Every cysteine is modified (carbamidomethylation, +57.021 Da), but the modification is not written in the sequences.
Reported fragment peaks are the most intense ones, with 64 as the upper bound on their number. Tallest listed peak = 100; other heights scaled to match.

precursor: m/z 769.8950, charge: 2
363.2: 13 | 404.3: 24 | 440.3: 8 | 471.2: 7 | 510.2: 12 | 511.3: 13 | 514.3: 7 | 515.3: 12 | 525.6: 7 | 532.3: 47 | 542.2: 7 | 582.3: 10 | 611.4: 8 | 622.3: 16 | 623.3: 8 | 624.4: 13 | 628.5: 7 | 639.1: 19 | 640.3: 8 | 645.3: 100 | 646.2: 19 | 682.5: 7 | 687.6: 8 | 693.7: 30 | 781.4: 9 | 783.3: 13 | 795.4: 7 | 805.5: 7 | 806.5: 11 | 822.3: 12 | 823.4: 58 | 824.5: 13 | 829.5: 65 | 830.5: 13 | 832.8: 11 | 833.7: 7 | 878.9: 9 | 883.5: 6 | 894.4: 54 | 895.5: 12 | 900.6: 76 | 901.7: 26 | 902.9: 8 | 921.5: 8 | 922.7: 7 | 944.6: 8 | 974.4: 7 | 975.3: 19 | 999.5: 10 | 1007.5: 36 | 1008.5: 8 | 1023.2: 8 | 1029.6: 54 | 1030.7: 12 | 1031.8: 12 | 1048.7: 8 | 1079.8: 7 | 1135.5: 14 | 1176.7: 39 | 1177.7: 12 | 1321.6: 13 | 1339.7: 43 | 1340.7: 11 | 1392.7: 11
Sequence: AQYFEAIALQDAAK
ID confidence: 99%
Could also be: -
Modified residues: none | Elemental formula: C70H107N17O22 | Theoretical neutral mass: 1537.7777 Da | Share of listed intensity explained: 74% | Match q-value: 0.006 | Organism: Bdellovibrio bacteriovorus | Neutral mass: 1537.775 Da | Termini: one end was not made by the enzyme | Order taken from the database: A1-Q2, D11-A12
Fragment matches:
363.2,b3
404.3,y4
510.2,b4
514.3,y5-H2O
515.3,y10²⁺ or y5-NH3
532.3,y5
611.4,a5
622.3,b5-NH3
623.3,b5-NH3+i
645.3,y6
646.2,y6+i
682.5,a6
795.4,a7
805.5,b7-H2O
823.4,b7
824.5,b7+i
829.5,y8
830.5,y8+i
883.5,y9-NH3
894.4,b8
895.5,b8+i
900.6,y9
901.7,y9+i
1007.5,b9
1008.5,b9+i
1029.6,y10
1030.7,y10+i
1135.5,b10
1176.7,y11
1177.7,y11+i
1321.6,b12
1339.7,y12
1340.7,y12+i
1392.7,b13

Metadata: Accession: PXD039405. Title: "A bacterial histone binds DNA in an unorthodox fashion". Digestion: trypsin. The technique used to fragment the peptides was CID. Fragments were measured at unit resolution, so match them within 0.5 m/z.